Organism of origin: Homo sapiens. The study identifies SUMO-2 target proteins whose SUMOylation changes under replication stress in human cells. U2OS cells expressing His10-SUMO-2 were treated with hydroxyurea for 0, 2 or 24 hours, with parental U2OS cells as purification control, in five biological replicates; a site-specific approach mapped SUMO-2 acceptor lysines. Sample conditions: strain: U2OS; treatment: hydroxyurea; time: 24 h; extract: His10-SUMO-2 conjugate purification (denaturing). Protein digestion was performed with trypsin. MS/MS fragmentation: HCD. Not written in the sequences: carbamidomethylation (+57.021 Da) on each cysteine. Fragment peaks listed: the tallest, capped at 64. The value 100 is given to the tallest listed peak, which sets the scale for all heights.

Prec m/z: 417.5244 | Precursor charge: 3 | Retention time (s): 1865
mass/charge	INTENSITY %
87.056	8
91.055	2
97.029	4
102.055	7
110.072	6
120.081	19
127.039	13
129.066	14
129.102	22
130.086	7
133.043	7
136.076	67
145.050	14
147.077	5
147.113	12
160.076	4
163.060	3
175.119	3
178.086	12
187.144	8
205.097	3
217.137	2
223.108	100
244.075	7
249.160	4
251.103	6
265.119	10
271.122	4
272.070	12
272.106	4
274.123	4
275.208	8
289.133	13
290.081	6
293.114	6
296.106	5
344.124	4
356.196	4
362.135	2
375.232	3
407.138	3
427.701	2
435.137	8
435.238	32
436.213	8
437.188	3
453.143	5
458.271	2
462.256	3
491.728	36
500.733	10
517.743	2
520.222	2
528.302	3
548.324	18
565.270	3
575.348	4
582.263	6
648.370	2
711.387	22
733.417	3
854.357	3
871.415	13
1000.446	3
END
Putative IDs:
  SYECYICKK	0.99
Modified residues: only the fixed ones
Elemental formula: C54H83N13O17S2
Theoretical neutral mass: 1249.5471 Da
Intensity explained: 70%
Bonds covered: 8 of 8
Protein: Zinc finger and BTB domain-containing protein 20 (ZBTB20, Q9HC78)
Protein positions: 661-669
Protein's organism: Homo sapiens
Observed mass: 1249.551 Da
Peaks accounted for: [(147.113, "y1"), (275.208, "y2"), (435.238, "y3"), (548.324, "y4"), (711.387, "y5"), (356.196, "y5^2+"), (871.415, "y6"), (436.213, "y6^2+"), (500.733, "y7^2+"), (582.263, "y8^2+"), (251.103, "b2"), (129.102, "y1-18"), (130.086, "y1-17"), (427.701, "y6-17^2+"), (491.728, "y7-18^2+"), (362.135, "b3-18"), (223.108, "a2"), (265.119, "int(YE-28)"), (272.070, "int(EC-18)"), (274.123, "int(IC)"), (289.133, "int(CK)"), (290.081, "int(EC)"), (293.114, "int(YE)"), (437.188, "int(CYI)"), (453.143, "int(YEC)"), (102.055, "imm. E"), (133.043, "imm. C(cam)"), (136.076, "imm. Y")]